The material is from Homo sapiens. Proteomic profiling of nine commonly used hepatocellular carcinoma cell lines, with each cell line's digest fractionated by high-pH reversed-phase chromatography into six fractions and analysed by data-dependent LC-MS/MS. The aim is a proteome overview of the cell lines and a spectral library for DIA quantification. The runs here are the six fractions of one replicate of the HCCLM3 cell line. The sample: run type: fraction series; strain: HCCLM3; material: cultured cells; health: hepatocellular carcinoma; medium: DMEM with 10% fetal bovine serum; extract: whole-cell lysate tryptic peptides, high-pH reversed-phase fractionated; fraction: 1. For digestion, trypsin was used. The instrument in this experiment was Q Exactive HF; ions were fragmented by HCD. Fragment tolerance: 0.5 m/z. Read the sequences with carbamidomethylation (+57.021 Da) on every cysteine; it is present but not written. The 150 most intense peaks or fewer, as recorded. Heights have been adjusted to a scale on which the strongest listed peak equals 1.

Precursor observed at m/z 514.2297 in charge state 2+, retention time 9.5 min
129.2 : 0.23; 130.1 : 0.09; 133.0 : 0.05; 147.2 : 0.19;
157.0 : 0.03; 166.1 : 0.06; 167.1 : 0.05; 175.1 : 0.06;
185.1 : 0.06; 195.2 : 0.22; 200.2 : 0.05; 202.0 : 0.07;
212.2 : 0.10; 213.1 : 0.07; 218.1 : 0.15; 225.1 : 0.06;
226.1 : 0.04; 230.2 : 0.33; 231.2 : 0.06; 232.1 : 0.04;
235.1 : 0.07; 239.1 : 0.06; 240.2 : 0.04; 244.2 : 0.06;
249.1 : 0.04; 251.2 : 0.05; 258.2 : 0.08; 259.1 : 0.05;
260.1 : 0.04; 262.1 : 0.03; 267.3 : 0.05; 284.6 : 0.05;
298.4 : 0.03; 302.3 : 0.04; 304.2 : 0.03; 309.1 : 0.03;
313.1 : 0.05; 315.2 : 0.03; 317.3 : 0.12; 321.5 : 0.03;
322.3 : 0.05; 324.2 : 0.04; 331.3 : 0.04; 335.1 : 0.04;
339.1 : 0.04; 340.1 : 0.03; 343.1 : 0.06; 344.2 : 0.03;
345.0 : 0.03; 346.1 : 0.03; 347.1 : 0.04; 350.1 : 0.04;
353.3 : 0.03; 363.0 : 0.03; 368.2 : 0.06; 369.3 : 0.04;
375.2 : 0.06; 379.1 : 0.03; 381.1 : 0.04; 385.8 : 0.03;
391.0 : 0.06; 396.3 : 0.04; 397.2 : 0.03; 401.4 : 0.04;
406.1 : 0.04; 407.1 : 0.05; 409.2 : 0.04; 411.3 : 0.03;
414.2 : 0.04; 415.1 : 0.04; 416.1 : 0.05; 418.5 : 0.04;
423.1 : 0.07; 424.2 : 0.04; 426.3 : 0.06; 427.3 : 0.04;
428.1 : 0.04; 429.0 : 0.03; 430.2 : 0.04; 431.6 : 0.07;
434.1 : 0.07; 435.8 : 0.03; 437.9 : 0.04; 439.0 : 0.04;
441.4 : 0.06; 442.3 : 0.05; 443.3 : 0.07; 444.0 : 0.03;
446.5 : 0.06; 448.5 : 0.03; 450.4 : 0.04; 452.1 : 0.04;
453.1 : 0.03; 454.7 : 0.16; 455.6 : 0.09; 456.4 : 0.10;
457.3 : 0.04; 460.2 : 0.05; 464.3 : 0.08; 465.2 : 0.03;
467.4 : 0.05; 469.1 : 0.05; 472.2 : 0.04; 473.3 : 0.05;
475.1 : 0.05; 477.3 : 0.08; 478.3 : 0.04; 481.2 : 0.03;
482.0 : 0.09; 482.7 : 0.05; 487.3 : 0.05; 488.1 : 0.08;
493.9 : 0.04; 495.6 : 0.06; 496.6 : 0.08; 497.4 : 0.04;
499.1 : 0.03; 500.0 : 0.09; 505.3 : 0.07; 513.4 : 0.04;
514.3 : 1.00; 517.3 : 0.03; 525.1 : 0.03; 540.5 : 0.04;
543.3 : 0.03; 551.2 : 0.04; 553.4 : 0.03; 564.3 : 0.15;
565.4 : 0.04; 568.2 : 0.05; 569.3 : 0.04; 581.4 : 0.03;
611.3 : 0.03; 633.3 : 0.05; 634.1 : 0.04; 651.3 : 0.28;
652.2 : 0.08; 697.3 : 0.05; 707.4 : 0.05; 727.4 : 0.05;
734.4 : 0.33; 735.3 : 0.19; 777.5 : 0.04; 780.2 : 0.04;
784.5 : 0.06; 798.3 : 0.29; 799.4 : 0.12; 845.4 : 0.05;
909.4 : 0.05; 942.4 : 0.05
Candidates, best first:
- TQM(ox)SSCVAK, probability 99%
Mods: oxidation on M3; Chemical formula: C39H70N12O16S2; Theoretical neutral mass: 1026.4474 Da; Bond coverage: 7 of 8; Observed mass: 1026.445 Da; Residues whose order the peaks leave open: T1-Q2
Peak annotations: 129.2 is y1-H2O; 147.2 is y1; 200.2 is y2-H2O; 218.1 is y2; 230.2 is b2; 317.3 is y3; 477.3 is y4; 505.3 is prec-H2O²⁺; 551.2 is b5; 564.3 is y5; 565.4 is y5+i; 651.3 is y6; 652.2 is y6+i; 798.3 is y7; 799.4 is y7+i